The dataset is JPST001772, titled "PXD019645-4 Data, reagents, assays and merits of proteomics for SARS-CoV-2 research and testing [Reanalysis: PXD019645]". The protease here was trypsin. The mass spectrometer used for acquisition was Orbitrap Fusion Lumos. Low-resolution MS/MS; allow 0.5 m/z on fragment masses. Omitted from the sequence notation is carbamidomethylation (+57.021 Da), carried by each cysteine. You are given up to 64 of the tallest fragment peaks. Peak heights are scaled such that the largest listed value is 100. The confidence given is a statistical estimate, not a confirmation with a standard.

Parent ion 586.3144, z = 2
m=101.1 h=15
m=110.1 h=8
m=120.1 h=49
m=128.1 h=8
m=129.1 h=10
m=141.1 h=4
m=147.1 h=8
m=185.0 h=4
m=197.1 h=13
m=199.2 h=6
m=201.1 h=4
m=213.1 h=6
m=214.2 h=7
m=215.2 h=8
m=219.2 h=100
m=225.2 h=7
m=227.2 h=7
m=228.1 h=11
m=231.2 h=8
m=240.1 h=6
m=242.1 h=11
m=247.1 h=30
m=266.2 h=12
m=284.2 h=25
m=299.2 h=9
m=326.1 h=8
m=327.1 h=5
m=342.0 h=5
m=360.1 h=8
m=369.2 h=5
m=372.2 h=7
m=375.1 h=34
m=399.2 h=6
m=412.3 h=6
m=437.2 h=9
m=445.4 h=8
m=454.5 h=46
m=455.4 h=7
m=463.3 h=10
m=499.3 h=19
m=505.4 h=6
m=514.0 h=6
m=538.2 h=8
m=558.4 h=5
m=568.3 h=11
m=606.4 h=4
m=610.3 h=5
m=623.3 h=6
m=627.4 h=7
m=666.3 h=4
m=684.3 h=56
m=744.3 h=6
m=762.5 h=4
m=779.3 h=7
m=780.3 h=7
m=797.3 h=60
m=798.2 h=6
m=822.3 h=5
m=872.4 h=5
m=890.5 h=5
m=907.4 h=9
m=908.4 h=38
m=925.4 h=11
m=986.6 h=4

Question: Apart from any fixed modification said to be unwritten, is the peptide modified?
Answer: No, nothing to report.

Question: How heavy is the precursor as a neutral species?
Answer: 1170.614 Da. Working: subtract the proton mass 1.00728 from the m/z, then multiply by 2.

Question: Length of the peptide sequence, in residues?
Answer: Length: 10 residues.

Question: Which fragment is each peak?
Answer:
H immonium	110.1
y1-H2O	129.1
y1	147.1
a2	219.2
b2	247.1
y2-H2O	266.2
y2	284.2
b3	375.1
y7^2	399.2
y3	412.3
y8^2	463.3
y4	499.3
y5-NH3	610.3
y5	627.4
y6-H2O	666.3
y6	684.3
y7-H2O	779.3
y7	797.3
y7+i	798.2
y8-H2O	907.4
y8-NH3	908.4
y8	925.4

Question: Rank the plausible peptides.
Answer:
* FVQLGQSQHK (0.99)